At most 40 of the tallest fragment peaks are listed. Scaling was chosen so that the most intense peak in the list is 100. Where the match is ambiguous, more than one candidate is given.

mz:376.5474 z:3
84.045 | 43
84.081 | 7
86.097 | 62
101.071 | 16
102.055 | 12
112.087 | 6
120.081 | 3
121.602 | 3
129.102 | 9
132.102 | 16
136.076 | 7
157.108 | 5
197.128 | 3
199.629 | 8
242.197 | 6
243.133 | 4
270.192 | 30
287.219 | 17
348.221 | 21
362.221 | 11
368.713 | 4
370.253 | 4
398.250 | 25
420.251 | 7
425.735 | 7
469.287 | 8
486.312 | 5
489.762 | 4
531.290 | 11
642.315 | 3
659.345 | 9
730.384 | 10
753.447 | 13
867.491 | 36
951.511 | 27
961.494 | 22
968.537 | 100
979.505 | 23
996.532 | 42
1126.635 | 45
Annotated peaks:
84.045,immonium E-H2O
86.097,immonium L/I
101.071,immonium Q
102.055,immonium E
112.087,immonium R-NH3
132.102,y1
199.629,b3++
242.197,a2
243.133,y2-H2O
270.192,b2
368.713,b6-NH3++
370.253,a3
398.250,b3
425.735,b7-NH3++
469.287,b4
489.762,b8-H2O++
531.290,y4
642.315,y5-NH3
659.345,y5
730.384,y6
753.447,b6
867.491,b7
968.537,a8
979.505,b8-NH3
996.532,b8
Best hit: RLQAQRNEL
Probability: 99%
Close rivals: n/a
Molecular formula: C46H82N18O15
Calculated monoisotopic mass: 1126.6207 Da
Cleavages seen: 7 of 8
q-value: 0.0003
Source protein: 26S proteasome regulatory subunit 8 (PSMC5, P62195)
Location: 44-52
Order not shown by the fragments: R1-L2

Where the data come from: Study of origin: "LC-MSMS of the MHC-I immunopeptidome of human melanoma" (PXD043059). Organism: Homo sapiens. Conditions of this sample: extract: MHC class I immunoprecipitated peptides. Digestion protocol: none (no protease). Recorded on orbitrap.